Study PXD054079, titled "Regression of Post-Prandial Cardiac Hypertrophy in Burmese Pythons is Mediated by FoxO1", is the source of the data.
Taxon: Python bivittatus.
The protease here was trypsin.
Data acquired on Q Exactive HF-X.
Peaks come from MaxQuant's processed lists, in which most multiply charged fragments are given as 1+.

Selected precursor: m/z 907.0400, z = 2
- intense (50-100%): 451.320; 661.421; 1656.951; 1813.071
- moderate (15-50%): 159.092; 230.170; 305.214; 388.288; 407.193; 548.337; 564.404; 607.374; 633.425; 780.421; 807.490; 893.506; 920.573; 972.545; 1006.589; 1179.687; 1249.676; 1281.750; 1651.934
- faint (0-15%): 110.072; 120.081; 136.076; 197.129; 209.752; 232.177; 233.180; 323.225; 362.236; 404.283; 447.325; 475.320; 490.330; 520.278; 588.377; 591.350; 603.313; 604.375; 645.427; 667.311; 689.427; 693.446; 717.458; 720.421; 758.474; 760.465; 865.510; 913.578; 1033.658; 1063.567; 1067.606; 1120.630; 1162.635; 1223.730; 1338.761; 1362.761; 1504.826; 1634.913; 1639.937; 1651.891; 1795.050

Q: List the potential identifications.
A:
* [TMTpro]-GIDW[Trp->Kynurenin]ILNEIK[TMTpro] - highly likely, 90%

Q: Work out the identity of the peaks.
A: 451.320 -> y1, 564.404 -> y2, 693.446 -> y3, 807.490 -> y4, 920.573 -> y5, 1033.658 -> y6, 1223.730 -> y7, 1338.761 -> y8, 362.236 -> b1, 475.320 -> b2, 780.421 -> b4, 893.506 -> b5, 1006.589 -> b6, 1120.630 -> b7, 1249.676 -> b8, 1362.761 -> b9, 447.325 -> a2, 865.510 -> a5, 1813.071 -> prec, 159.092 -> imm W, 305.214 -> intact tag

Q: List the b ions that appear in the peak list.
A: b1, b2, b4, b5, b6, b7, b8 and b9.

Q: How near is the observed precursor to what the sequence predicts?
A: theoretical_mz=907.0394; error=+0.7 ppm.

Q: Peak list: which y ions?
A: y1, y2, y3, y4, y5, y6, y7 and y8.